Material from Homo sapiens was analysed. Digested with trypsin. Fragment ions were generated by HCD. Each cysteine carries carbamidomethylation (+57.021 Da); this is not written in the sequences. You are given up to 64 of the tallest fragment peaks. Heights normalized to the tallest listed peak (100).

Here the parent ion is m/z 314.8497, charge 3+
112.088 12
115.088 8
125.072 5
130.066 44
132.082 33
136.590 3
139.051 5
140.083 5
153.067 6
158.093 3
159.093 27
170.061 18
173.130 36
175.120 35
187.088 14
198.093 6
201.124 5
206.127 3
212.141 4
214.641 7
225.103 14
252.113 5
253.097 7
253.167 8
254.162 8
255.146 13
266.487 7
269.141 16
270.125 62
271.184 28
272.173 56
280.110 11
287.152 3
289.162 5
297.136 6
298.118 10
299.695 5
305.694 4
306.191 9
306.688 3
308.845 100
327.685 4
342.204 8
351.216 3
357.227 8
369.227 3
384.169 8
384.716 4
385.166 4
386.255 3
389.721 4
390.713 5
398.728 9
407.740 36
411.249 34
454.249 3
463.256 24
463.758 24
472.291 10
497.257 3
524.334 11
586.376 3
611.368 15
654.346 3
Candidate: QWSLRPR (99%)
Theoretical neutral mass: 941.5195 Da
Cleavages seen: 5 of 6
Protein match: Protein RD3 (RD3, Q7Z3Z2)
Location: 141-147
Species: Homo sapiens
Neutral mass: 941.527 Da
Residues whose order the peaks leave open: W2-S3
Annotation:
* 175.12 = y1
* 272.17 = y2
* 136.59 = y2++
* 214.64 = y3++
* 271.18 = y4++
* 407.74 = y6++
* 384.72 = b6++
* 158.09 = y1-NH3
* 254.16 = y2-H2O
* 255.15 = y2-NH3
* 411.25 = y3-NH3
* 206.13 = y3-NH3++
* 524.33 = y4-NH3
* 611.37 = y5-NH3
* 305.69 = y5-H2O++
* 306.19 = y5-NH3++
* 297.14 = b2-H2O
* 298.12 = b2-NH3
* 384.17 = b3-H2O
* 497.26 = b4-H2O
* 654.35 = b5-NH3
* 287.15 = a2
* 308.85 = parent-H2O+++
* 173.13 = int SL-CO
* 201.12 = int SL
* 357.23 = int SLR
* 112.09 = imm(R-NH3)
* 159.09 = imm(W)